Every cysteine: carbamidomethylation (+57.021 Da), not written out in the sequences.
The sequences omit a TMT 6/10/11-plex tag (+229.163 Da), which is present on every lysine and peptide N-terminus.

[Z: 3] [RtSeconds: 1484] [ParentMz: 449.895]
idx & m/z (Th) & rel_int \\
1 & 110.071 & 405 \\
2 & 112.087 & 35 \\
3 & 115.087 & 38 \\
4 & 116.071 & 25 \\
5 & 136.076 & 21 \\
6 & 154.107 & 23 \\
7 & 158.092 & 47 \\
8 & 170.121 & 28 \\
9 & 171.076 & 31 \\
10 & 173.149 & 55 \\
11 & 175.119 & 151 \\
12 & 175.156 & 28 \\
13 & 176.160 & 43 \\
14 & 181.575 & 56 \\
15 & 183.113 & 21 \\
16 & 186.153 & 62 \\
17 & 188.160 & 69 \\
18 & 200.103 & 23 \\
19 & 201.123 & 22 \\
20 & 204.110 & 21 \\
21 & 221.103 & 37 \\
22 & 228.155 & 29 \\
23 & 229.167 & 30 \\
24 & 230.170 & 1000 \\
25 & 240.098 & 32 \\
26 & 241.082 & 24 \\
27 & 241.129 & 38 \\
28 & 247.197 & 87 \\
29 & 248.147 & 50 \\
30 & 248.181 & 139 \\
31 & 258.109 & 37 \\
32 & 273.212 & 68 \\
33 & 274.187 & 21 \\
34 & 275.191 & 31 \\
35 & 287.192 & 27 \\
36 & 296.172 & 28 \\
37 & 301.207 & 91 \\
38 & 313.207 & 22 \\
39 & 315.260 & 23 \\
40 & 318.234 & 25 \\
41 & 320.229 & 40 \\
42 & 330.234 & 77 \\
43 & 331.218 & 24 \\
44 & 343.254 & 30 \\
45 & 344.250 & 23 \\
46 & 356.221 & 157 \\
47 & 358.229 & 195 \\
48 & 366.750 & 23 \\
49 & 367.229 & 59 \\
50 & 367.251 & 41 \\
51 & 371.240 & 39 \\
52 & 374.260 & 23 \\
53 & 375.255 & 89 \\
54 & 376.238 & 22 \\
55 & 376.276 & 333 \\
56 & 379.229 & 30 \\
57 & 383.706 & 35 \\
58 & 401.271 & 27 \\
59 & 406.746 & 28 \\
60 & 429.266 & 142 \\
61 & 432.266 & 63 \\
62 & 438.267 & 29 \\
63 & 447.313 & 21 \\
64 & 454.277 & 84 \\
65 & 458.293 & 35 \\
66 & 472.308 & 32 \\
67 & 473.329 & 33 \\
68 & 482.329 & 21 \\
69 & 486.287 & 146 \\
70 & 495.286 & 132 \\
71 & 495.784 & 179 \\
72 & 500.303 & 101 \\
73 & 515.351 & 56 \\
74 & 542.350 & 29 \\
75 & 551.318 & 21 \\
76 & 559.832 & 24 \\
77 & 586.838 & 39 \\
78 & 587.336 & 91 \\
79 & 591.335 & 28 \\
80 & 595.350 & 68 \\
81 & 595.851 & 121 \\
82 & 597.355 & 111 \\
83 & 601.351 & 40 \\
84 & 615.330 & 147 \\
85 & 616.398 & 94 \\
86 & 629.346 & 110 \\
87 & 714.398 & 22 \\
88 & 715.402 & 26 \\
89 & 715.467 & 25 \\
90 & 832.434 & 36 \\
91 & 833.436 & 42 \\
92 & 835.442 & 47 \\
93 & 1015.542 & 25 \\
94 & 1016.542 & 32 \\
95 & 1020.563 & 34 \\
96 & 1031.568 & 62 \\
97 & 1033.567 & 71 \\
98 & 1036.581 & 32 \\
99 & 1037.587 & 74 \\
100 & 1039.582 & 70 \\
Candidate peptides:
* AQAEHM(ox)LM(ox)R, very high
Elemental formula: C52[13C]4H95N16[15N]O17S2
Calculated mass: 1346.6638 Da
Matched intensity: 34%
Protein match: 1-phosphatidylinositol 4,5-bisphosphate phosphodiesterase gamma-1 (Plcg1, Q62077)
Protein positions: 676-684
Organism: Mus musculus
Observed mass: 1346.663 Da
Peak labels: 110.07 Imm-H | 112.09 Imm-R-NH3 | 158.09 y1-NH3 | 175.12 y1 | 230.17 tag ion | 273.21 a1 | 301.21 b1 | 371.24 y3-CH4SO | 383.71 b5++ | 401.27 a2 | 429.27 b2 | 472.31 a3 | 500.30 b3 | 601.35 a4 | 629.35 b4

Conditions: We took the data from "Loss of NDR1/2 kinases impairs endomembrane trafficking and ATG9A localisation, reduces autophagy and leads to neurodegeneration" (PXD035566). organism=Mus musculus. The sample: strain: C57BL/6J background; material: hippocampus; time: postnatal day 20; extract: total proteome (phospho-enrichment flow-through), high-pH reversed-phase fraction; tmt mix: 5 control and 5 Ndr1/2 double knockout hippocampi; fraction: high-pH fraction 4. Proteolysis: trypsin. The peptide ions were fragmented by HCD; the mass spectrometer was Orbitrap Eclipse.